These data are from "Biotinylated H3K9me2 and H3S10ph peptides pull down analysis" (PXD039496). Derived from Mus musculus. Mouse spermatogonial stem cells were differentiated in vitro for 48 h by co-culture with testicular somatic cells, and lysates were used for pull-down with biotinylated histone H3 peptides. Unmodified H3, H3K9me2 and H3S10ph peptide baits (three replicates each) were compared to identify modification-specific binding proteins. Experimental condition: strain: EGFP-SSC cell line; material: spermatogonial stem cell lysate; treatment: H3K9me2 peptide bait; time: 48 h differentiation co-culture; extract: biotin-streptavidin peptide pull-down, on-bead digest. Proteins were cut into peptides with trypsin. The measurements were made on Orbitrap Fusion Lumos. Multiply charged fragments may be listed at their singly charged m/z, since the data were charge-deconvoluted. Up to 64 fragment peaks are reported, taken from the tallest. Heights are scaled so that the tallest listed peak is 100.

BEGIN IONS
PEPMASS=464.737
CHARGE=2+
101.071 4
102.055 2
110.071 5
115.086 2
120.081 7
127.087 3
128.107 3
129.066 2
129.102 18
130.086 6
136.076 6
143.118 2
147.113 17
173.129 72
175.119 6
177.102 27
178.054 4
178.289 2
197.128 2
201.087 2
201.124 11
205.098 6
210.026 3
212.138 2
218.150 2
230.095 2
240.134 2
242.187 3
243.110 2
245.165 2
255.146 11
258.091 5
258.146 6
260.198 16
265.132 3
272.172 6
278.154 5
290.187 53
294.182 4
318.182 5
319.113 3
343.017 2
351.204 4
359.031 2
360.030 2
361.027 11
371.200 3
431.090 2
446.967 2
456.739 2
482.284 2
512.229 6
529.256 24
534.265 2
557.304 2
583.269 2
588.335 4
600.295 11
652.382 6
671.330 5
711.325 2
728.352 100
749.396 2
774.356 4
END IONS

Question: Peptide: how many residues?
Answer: A total of 9 residues.

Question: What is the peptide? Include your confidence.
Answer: TVGAAPC[+57.0215]PR - 99%

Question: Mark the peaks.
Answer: y7 = 728.352; a2 = 173.129; y4 = 529.256; y2-NH3 = 255.146; b2 = 201.124; y5 = 600.295; b3 = 258.146; y1 = 175.119; y4-NH3 = 512.229; y2 = 272.172; y6 = 671.330; int. PC[+57.0215] = 258.091; int. GA-CO = 101.071; y4++ = 265.132; y7-NH3 = 711.325; b3-H2O = 240.134; int. PC[+57.0215]-CO = 230.095; y5-NH3 = 583.269; int. GA = 129.066

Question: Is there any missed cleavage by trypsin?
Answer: Count: 0.